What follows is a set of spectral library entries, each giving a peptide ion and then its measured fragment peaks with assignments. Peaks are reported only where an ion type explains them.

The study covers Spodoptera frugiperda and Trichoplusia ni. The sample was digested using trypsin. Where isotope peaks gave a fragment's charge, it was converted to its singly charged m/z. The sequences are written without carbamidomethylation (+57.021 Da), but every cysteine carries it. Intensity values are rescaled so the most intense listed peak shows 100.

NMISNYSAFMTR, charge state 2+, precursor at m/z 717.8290
```text
120.081 3% [immonium F]
175.119 5% [y1]
218.097 32% [a2]
246.091 31% [b2]
359.175 11% [b3]
712.347 13% [y6]
875.409 16% [y7]
989.458 17% [y8]
1076.481 100% [y9]
1189.562 44% [y10]
```
Confidence: 0.99

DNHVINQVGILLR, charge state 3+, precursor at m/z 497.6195
```text
175.119 11% [y1]
199.180 3% [int(IL-CO)]
227.176 3% [int(IL)]
271.177 3% [y2-NH3]
284.197 4% [int(GIL)]
288.201 4% [y2]
367.137 11% [b3]
401.286 11% [y3]
466.205 19% [b4]
514.374 6% [y4]
571.393 100% [y5]
579.287 15% [b5]
670.463 16% [y6]
676.306 4% [b6-NH3]
693.331 22% [b6]
804.365 8% [b7-NH3]
821.388 28% [b7]
```
Confidence: 0.99

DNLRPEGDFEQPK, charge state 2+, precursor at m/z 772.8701
```text
129.102 4% [y1-H2O]
147.113 7% [y1]
226.154 15% [y2-H2O]
230.076 7% [b2]
244.166 84% [y2]
355.199 7% [y3-NH3]
499.269 8% [b4]
764.362 15% [prec-NH3^2+]
897.402 50% [b8]
1044.468 16% [b9]
1046.479 15% [y9]
1145.515 20% [a10]
1173.519 76% [b10]
1273.574 53% [a11]
1301.577 100% [b11]
```
Confidence: 0.99

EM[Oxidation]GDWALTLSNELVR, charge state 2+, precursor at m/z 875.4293
```text
159.092 12% [immonium W]
175.119 10% [y1]
213.088 3% [b2-CH4SO]
259.076 20% [b2-H2O]
277.086 8% [b2]
316.097 10% [b3-H2O]
387.271 5% [y3]
431.123 25% [b4-H2O]
449.133 3% [b4]
617.201 20% [b5-H2O]
630.358 9% [y5]
688.237 7% [b6-H2O]
717.390 37% [y6]
830.476 26% [y7]
931.523 98% [y8]
1027.581 3% [y9-NH3]
1033.474 4% [b9]
1044.610 100% [y9]
1115.645 85% [y10]
1301.722 41% [y11]
1473.763 34% [y13]
```
Confidence: 0.99

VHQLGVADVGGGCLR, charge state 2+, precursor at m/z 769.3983
```text
175.119 5% [y1]
209.139 6% [a2]
237.135 76% [b2]
266.125 8% [int(HQ)]
347.181 6% [b3-H2O]
365.193 57% [b3]
535.300 7% [b5]
619.299 18% [y6]
634.367 5% [b6]
718.368 42% [y7]
833.389 17% [y8]
904.428 50% [y9]
1003.497 14% [y10]
1060.516 100% [y11]
1173.601 99% [y12]
1284.647 33% [y13-NH3]
1301.663 52% [y13]
1438.726 26% [y14]
```
Confidence: 0.99

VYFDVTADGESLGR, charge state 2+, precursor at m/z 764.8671
```text
120.081 12% [immonium F]
136.076 60% [immonium Y]
235.144 60% [a2]
263.138 30% [b2]
426.165 19% [int(YFD)]
432.259 16% [y4]
618.321 62% [y6]
733.356 30% [y7]
804.391 20% [y8]
905.430 100% [y9]
1004.508 26% [y10]
1119.512 28% [y11]
1266.593 71% [y12]
```
Confidence: 0.99